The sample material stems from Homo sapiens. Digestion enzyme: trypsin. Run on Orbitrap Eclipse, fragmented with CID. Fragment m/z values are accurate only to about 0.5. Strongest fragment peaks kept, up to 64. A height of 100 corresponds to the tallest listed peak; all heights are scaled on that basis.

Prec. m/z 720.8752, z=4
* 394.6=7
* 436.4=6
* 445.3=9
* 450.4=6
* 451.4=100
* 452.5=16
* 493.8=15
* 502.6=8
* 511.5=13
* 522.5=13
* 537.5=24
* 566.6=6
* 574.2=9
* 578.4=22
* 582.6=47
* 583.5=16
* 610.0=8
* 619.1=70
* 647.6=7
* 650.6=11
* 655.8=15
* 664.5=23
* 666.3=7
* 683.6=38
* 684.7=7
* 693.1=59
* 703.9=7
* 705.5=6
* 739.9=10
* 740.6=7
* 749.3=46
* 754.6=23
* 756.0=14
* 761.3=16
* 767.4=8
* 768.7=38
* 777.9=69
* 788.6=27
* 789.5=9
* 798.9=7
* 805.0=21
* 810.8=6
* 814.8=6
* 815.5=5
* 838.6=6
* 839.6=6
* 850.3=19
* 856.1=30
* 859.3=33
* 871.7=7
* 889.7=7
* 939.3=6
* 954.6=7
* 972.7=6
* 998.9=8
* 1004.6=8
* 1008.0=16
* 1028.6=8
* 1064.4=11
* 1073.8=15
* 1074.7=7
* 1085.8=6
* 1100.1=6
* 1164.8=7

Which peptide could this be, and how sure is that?
[+304.2071]-GESPLTDC[+57.0215]YGPFSGQLIATMK[+304.2071] (confidence 99%)

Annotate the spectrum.
m/z 451.4: y1
m/z 452.5: y1 isotope
m/z 578.4: b3
m/z 582.6: y2
m/z 583.5: y2 isotope
m/z 683.6: y3
m/z 684.7: y3 isotope
m/z 693.1: b10++
m/z 749.3: y11++
m/z 754.6: y4
m/z 768.7: y12-H2O++
m/z 777.9: y12++
m/z 788.6: b5
m/z 789.5: b5 isotope
m/z 859.3: y13++
m/z 871.7: b6-H2O
m/z 889.7: b6
m/z 939.3: y14++
m/z 1004.6: b7
m/z 1008.0: b16++
m/z 1064.4: b17++
m/z 1164.8: b8

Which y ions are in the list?
y1, y2, y3, y4, y11, y12, y13 and y14.